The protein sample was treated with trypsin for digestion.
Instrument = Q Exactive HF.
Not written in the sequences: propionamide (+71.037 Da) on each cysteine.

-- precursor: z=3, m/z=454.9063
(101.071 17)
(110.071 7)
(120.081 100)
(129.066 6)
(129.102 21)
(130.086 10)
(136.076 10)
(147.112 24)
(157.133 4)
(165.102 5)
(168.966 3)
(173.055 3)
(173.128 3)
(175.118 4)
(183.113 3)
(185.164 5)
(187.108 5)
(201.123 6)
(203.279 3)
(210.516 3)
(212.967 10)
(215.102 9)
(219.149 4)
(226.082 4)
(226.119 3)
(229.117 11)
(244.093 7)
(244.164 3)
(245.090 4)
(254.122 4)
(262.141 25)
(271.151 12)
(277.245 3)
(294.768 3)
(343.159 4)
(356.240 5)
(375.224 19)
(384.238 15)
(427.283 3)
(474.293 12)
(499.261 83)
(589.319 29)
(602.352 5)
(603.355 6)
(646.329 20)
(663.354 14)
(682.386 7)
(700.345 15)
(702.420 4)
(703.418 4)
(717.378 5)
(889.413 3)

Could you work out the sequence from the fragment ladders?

The precursor sits at m/z 454.9063 with charge 3+, so the neutral mass is 1361.697 Da.

Reading the y ions from the C-terminus, with water plus a proton (19.018) as the start:
y1 147.112: +128.094 = K
y2 262.141: +115.029 = D
y3 375.224: +113.083 = L/I
y4 474.293: +99.069 = V
y5 589.319: +115.026 = D
y6 717.378: +128.059 = Q
From the final y ion to the full peptide (MH+): 645.33 = a stretch of undetermined residues

b ladder (N-terminus first), start = proton (1.007):
b2 271.151: +270.144 = possibly N + R (order not shown)
b3 384.238: +113.087 = L/I
b4 499.261: +115.023 = D
b5 646.329: +147.068 = F
b7 889.413: +243.084 = possibly D + Q, or E + N, or G + W (order not shown)

These steps get as far as {270.144}LDFQDVLDK, leaving the gaps open. L is written for L/I.

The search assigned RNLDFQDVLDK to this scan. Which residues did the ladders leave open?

Gap 270.144 -> RN (270.144)
The whole peptide comes to 1361.694 Da, against 1361.697 measured.

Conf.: 99%
Assigned peaks: 147.112 y1, 262.141 y2, 375.224 y3, 474.293 y4, 589.319 y5, 717.378 y6, 271.151 b2, 384.238 b3, 499.261 b4, 646.329 b5, 889.413 b7, 129.102 y1-H2O, 130.086 y1-NH3, 700.345 y6-NH3, 254.122 b2-NH3, 356.240 a3, 187.108 int DV-CO, 201.123 int LD-CO, 215.102 int DV, 229.117 int LD, 244.093 int QD, 343.159 int NLD, 101.071 Imm-Q, 120.081 Imm-F